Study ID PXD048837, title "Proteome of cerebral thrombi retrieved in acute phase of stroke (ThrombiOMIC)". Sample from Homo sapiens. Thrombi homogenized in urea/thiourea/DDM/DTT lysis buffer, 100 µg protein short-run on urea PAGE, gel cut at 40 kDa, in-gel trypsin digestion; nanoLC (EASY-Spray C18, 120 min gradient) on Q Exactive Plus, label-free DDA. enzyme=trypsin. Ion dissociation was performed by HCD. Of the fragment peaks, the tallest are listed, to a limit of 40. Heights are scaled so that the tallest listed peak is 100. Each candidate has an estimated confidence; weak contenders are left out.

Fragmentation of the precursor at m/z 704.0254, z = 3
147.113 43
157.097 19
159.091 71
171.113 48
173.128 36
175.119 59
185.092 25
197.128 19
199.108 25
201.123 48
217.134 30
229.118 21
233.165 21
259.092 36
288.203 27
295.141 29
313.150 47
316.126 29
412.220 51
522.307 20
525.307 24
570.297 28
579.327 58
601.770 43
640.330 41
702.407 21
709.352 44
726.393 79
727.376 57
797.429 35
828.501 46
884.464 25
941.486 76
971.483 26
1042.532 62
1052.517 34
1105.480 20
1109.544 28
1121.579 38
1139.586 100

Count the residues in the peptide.
It has 20 residues.

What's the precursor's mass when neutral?
The expression (m/z − 1.00728) × 3 evaluates to 2109.054 Da.

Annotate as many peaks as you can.
  157.10 a2
  171.11 int(PT-CO)
  173.13 int(SL-CO)
  175.12 y1
  185.09 b2
  199.11 int(PT)
  201.12 int(SL)
  229.12 int(LD)
  288.20 y2
  295.14 b3-H2O
  313.15 b3
  412.22 b4
  522.31 y4
  525.31 b5
  570.30 y11^2
  579.33 y5
  640.33 b6
  709.35 b7-H2O
  726.39 y6
  797.43 y7
  884.46 y8
  941.49 y9
  971.48 b9
  1042.53 y10
  1121.58 y11-H2O
  1139.59 y11

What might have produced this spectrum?
- PSQVLDSPFPTGSAFGFSLR, very strong

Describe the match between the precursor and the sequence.
The expected m/z is 704.0250, making the error +0.6 ppm.

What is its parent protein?
Integrin alpha-IIb (ITGA2B, P08514), residues 434 to 453.

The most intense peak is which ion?
m/z 1139.586, ion y11, the last 11 residues (PTGSAFGFSLR), charge 1+.

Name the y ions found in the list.
y1, y2, y4, y5, y6, y7, y8, y9, y10 and y11.